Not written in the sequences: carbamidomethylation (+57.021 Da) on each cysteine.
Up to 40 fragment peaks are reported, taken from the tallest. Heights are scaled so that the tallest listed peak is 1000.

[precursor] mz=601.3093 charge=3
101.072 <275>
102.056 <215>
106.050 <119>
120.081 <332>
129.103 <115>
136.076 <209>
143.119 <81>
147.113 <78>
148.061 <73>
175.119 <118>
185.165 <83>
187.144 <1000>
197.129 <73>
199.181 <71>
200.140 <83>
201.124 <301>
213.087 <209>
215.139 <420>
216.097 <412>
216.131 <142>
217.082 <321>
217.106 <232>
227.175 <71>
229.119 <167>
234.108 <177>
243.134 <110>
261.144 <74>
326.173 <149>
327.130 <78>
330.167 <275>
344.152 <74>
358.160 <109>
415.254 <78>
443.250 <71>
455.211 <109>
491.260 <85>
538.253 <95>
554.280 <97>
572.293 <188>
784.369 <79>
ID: TIDIEPDIETLLSQQS
Confidence in the match: 90%
Other contenders: nothing close
Modifications: none | Calculated mass: 1800.8993 Da | Mass error: +3.8 ppm | Cleavages seen: 7 of 15 | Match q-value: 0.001 | Organism: Mus musculus | Order not shown by the fragments: T1-I2, P6-D7, I8-Q14
Annotation: {"immonium Q": 101.072, "immonium E": 102.056, "y1": 106.050, "a2": 187.144, "b2-18": 197.129, "internal LL-28": 199.181, "internal LS": 201.124, "internal PD": 213.087, "b2": 215.139, "y2-18": 216.097, "y2-17": 217.082, "internal LL": 227.175, "internal ID": 229.119, "y2": 234.108, "internal IE": 243.134, "internal PDI": 326.173, "b3": 330.167, "y3-18": 344.152, "internal DIE": 358.160, "a4": 415.254, "b4": 443.250, "internal DIEP": 455.211, "b5-18": 554.280, "b5": 572.293, "b7": 784.369}

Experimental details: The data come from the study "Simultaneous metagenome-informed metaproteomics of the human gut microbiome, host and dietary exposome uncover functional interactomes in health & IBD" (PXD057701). Organisms in this study: Homo sapiens and Mus musculus. Proteolytic enzyme: trypsin. Fragmentation | HCD.